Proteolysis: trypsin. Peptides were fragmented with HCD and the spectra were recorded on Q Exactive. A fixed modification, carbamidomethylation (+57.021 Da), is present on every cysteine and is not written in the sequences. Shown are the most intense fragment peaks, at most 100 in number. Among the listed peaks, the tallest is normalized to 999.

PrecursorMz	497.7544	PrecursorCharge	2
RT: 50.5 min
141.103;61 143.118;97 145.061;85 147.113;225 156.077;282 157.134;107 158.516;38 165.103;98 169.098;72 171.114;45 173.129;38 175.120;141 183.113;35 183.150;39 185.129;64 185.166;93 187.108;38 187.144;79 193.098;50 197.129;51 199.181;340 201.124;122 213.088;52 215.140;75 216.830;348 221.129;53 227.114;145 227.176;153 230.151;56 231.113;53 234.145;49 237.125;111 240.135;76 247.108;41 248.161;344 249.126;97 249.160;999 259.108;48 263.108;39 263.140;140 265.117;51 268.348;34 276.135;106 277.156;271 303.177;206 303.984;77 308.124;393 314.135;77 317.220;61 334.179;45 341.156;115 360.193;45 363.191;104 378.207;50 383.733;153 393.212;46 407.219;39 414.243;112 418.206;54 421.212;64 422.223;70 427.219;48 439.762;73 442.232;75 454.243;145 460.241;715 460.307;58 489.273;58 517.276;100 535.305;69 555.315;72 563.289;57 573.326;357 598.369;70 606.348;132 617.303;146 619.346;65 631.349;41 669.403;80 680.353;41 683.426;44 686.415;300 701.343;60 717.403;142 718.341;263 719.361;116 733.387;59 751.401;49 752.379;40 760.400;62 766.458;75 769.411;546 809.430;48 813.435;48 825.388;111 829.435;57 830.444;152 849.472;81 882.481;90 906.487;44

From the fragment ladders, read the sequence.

Since the precursor at m/z 497.7544 has charge 2+, its neutral mass is 993.494 Da.

We read the y series from the C-terminus, starting from water plus a proton (19.018):
y1 156.077: +137.059 = H
y2 227.114: +71.037 = A
y3 341.156: +114.042 = N
y4 454.243: +113.087 = L/I
y5 617.303: +163.060 = Y
y6 718.341: +101.038 = T
From the last y ion up to MH+: 276.16 = a gap (could be L/I + Y, in either order)

From the N-terminus, the b series, with one proton (1.007) as its origin:
b2 277.156: +276.149 = a gap (could be L/I + Y, in either order)
b3 378.207: +101.051 = T

Combined: [276.149]TYLNAH. These steps give only the mass of each gap. Read L as L or I.

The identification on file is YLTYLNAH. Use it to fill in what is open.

276.149 Da is YL, whose residues add up to 276.147.
Its calculated mass is 993.492 Da, and the precursor gives 993.494.

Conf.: 0.99
Fragment annotation:
* 156.077 = y1
* 227.114 = y2
* 341.156 = y3
* 454.243 = y4
* 617.303 = y5
* 718.341 = y6
* 277.156 = b2
* 378.207 = b3
* 813.435 = y7-H2O
* 407.219 = y7-H2O^2
* 360.193 = b3-H2O
* 249.160 = a2